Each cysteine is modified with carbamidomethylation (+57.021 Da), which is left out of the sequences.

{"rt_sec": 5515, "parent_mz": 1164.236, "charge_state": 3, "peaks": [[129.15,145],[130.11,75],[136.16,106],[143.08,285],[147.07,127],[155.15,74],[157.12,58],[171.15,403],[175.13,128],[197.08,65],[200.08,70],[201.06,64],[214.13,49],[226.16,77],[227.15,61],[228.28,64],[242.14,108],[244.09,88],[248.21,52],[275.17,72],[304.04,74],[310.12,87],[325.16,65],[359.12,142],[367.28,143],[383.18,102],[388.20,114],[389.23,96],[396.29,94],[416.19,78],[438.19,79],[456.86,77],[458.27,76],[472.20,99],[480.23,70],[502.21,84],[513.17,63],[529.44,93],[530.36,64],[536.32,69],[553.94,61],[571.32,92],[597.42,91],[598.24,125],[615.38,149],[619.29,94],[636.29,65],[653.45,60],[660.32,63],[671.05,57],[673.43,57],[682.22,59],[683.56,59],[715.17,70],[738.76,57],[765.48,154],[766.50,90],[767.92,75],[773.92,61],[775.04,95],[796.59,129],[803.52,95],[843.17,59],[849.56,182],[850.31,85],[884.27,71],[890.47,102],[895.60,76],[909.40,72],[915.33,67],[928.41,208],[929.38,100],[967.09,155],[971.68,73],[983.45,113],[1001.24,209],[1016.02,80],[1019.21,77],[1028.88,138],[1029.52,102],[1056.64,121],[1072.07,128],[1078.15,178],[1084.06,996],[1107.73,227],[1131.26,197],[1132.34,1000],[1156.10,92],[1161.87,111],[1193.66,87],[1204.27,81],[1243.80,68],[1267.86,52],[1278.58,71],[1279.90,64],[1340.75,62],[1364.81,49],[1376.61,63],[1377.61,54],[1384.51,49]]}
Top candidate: AVAPGVTTDELDRIAHEYMIDHGAYPSTLGYK, probability 90%
PTMs: none | Calculated mass: 3489.6875 Da | Explained intensity: 26% | Source protein: Methionine aminopeptidase (map, I7FJS2) | Residues: 67-98 | Observed mass: 3489.686 Da
Annotated peaks:
- y1, 147.07
- y2, 310.12
- y3, 367.28
- y4, 480.23
- y7, 765.48
- y7++, 383.18
- y8, 928.41
- y10, 1056.64
- y11, 1193.66
- y11++, 597.42
- y20++, 1161.87
- y20+++, 775.04
- y30+++, 1107.73
- b2, 171.15
- b3, 242.14
- b5, 396.29
- y1-H2O, 129.15
- a2, 143.08
- a3, 214.13
- Y immonium, 136.16
- y7 iso1, 766.50
- y8 iso1, 929.38

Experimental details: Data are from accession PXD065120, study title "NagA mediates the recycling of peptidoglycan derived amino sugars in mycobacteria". Source species: Mycolicibacterium smegmatis. Experimental condition: material: whole cells; medium: Middlebrook 7H9; time: mid-exponential phase (OD600 0.8); genotype: wild type. Enzyme: trypsin. Instrument used: Orbitrap Fusion. The fragment scans are low resolution (about ±0.5 m/z).